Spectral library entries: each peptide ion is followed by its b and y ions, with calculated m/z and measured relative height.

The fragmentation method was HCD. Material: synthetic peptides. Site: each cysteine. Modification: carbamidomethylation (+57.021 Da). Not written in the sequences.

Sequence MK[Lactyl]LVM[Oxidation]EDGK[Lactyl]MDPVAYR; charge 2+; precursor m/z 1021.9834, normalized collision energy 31
175.119 | 999 y1 / 332.164 | 522 b2 /
338.182 | 289 y2 / 409.219 | 506 y3 /
445.248 | 490 b3 / 526.266 | 75 y8++ /
544.316 | 182 b4 / 605.341 | 741 y5 /
662.303 | 32 b10++ / 691.352 | 283 b5 /
720.367 | 246 y6 / 820.394 | 31 b6 /
851.408 | 440 y7 / 853.396 | 161 b14++ /
856.405 | 129 y14++ / 1108.546 | 28 y9 /
1223.573 | 21 y10 / 1352.615 | 115 y11 /
1711.803 | 82 y14

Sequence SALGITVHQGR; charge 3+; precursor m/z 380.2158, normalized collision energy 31
159.076 | 676 b2 / 175.119 | 363 y1 /
232.140 | 141 y2 / 249.133 | 335 y4++ /
272.160 | 215 b3 / 298.667 | 163 y5++ /
329.182 | 52 b4 / 349.191 | 599 y6++ /
360.199 | 299 y3 / 405.733 | 236 y7++ /
434.243 | 999 y8++ / 482.764 | 23 b10++ /
490.785 | 888 y9++ / 497.258 | 851 y4 /
526.304 | 27 y10++ / 596.326 | 453 y5 /
697.374 | 776 y6 / 810.458 | 37 y7 /
867.480 | 138 y8

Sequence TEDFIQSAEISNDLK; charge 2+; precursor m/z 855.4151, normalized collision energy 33
147.113 | 70 y1 / 231.098 | 371 b2 /
260.197 | 141 y2 / 346.124 | 999 b3 /
375.224 | 65 y3 / 489.267 | 106 y4 /
493.193 | 318 b4 / 576.299 | 401 y5 /
606.277 | 66 b5 / 689.383 | 186 y6 /
734.336 | 15 b6 / 818.425 | 165 y7 /
889.463 | 207 y8 / 976.495 | 606 y9 /
1021.447 | 23 b9 / 1104.553 | 408 y10 /
1217.637 | 427 y11 / 1364.706 | 49 y12 /
1479.733 | 74 y13

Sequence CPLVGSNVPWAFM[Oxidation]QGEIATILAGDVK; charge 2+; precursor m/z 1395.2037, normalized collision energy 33
147.113 | 219 y1 / 246.181 | 451 y2 /
418.230 | 350 y4 / 489.267 | 507 y5 /
527.265 | 999 b5 / 602.351 | 717 y6 /
715.435 | 232 y7 / 816.483 | 332 y8 /
887.520 | 452 y9 / 982.003 | 89 y18++ /
1000.604 | 250 y10 / 1129.646 | 75 y11 /
1186.668 | 320 y12 / 1314.726 | 113 y13 /
1608.830 | 92 y15 / 1962.999 | 194 y18

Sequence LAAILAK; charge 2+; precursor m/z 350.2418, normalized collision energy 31
147.113 | 178 y1 / 185.128 | 514 b2 /
218.150 | 234 y2 / 256.166 | 164 b3 /
331.234 | 308 y3 / 369.250 | 130 b4 /
444.318 | 152 y4 / 482.334 | 10 b5 /
515.355 | 999 y5 / 586.392 | 889 y6

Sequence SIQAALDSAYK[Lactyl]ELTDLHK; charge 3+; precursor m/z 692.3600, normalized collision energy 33
147.113 | 478 y1 / 201.123 | 766 b2 /
284.172 | 485 y2 / 329.182 | 435 b3 /
397.256 | 410 y3 / 400.219 | 251 b4 /
512.283 | 389 y4 / 528.290 | 219 y8++ /
609.822 | 159 y9++ / 613.330 | 565 y5 /
645.340 | 146 y10++ / 675.333 | 302 b12++ /
726.414 | 659 y6 / 746.370 | 167 y12++ /
802.912 | 86 y13++ / 838.430 | 170 y14++ /
855.457 | 999 y7 / 873.949 | 94 y15++ /
1055.573 | 856 y8 / 1218.636 | 954 y9 /
1289.674 | 350 y10 / 1376.706 | 449 y11 /
1491.733 | 303 y12 / 1604.817 | 162 y13

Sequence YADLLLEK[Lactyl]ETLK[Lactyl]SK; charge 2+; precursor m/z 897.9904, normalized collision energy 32
147.113 | 126 y1 / 234.145 | 331 y2 /
235.108 | 203 b2 / 350.135 | 999 b3 /
434.261 | 352 y3 / 463.219 | 279 b4 /
547.345 | 133 y4 / 574.298 | 8 b9++ /
576.303 | 111 b5 / 648.393 | 216 y5 /
689.387 | 60 b6 / 777.435 | 176 y6 /
781.422 | 50 b12++ / 818.429 | 12 b7 /
977.551 | 237 y7 / 1018.546 | 3 b8 /
1106.594 | 416 y8 / 1147.588 | 22 b9 /
1219.678 | 651 y9 / 1248.636 | 5 b10 /
1332.762 | 225 y10 / 1361.720 | 4 b11 /
1445.846 | 31 y11 / 1560.873 | 26 y12 /
1631.910 | 3 y13

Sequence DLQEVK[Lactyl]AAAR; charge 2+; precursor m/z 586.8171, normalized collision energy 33
175.119 | 516 y1 / 229.118 | 289 b2 /
246.156 | 113 y2 / 317.193 | 156 y3 /
357.177 | 216 b3 / 388.230 | 449 y4 /
486.219 | 125 b4 / 588.346 | 694 y5 /
687.415 | 613 y6 / 816.457 | 999 y7 /
927.478 | 191 b8 / 944.516 | 373 y8